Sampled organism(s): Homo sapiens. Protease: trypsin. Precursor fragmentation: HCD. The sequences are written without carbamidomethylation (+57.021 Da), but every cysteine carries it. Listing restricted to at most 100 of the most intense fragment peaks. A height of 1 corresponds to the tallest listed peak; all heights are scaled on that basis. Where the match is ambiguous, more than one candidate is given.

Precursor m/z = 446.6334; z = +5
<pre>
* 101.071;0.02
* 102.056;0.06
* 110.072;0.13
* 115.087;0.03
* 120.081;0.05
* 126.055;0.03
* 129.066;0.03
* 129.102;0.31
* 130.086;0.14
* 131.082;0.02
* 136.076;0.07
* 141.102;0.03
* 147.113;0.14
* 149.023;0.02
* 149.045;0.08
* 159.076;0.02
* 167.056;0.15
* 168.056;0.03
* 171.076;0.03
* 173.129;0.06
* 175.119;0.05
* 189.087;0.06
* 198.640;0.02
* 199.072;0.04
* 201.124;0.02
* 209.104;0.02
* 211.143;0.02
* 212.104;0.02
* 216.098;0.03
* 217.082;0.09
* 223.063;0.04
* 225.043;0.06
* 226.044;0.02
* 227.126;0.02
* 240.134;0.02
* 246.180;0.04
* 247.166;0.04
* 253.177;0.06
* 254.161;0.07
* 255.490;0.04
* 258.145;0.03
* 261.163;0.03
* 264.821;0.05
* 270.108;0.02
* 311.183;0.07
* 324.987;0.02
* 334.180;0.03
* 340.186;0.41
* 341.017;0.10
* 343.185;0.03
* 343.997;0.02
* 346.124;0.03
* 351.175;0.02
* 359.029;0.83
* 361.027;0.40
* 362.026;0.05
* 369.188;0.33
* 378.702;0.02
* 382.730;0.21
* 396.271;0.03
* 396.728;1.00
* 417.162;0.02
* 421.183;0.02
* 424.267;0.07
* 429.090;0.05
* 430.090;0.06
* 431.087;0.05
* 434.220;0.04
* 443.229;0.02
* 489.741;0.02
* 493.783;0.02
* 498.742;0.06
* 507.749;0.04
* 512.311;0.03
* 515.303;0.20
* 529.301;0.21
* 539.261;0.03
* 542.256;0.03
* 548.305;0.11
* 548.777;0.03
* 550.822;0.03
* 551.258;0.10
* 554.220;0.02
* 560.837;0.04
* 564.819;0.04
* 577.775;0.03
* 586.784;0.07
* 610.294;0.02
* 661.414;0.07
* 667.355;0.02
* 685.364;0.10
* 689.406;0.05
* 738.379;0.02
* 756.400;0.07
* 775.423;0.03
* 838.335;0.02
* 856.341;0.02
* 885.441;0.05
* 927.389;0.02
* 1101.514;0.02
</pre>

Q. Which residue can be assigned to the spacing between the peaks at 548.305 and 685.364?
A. The observed gap, 137.059, agrees with the residue mass of histidine (H), 137.059.

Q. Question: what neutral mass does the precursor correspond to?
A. First m/z − 1.00728, then × 5: 2228.131 Da.

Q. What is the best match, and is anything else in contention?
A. RPDPGRLPPAASEEAHTSNVK
Confidence: 0.99

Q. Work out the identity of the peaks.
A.
* 396.728 = b7 2+
* 340.186 = b6 2+
* 369.188 = b3
* 129.102 = y1-H2O
* 529.301 = b10 2+
* 147.113 = y1
* 130.086 = y1-NH3
* 110.072 = immonium H
* 548.305 = y5
* 685.364 = y6
* 551.258 = y10 2+
* 217.082 = internal SE
* 254.161 = b2
* 756.400 = y7
* 586.784 = y11 2+
* 311.183 = internal PGR
* 424.267 = internal PGRL
* 189.087 = internal TS
* 498.742 = y9-H2O 2+
* 102.056 = immonium E
* 885.441 = y8
* 264.821 = b7 3+
* 507.749 = y9 2+
* 246.180 = y2
* 434.220 = y8-H2O 2+
* 199.072 = internal SE-H2O
* 564.819 = b11 2+
* 343.185 = y6 2+
* 577.775 = y11-H2O 2+
* 334.180 = y6-H2O 2+
* 346.124 = internal SEE
* 171.076 = internal TS-H2O
* 542.256 = y10-H2O 2+
* 775.423 = b7-NH3
* 240.134 = internal PAA
* 270.108 = internal DPG
* 443.229 = y8 2+
* 378.702 = y7 2+
* 131.082 = internal AS-CO
* 159.076 = internal AS
* 227.126 = b6 3+
* 417.162 = internal ASEE
* 351.175 = b3-H2O
* 667.355 = y6-H2O
* 493.783 = b9 2+
* 1101.514 = y10
* 211.143 = internal LP
* 209.104 = internal AH

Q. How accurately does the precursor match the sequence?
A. That is an error of +0.4 ppm, since the calculated m/z is 446.6332.

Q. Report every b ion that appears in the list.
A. b2, b3, b6, b7, b9, b10 and b11.

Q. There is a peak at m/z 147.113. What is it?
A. Assignment for m/z 147.113: y1, i.e. the last residue (K), charge 1+.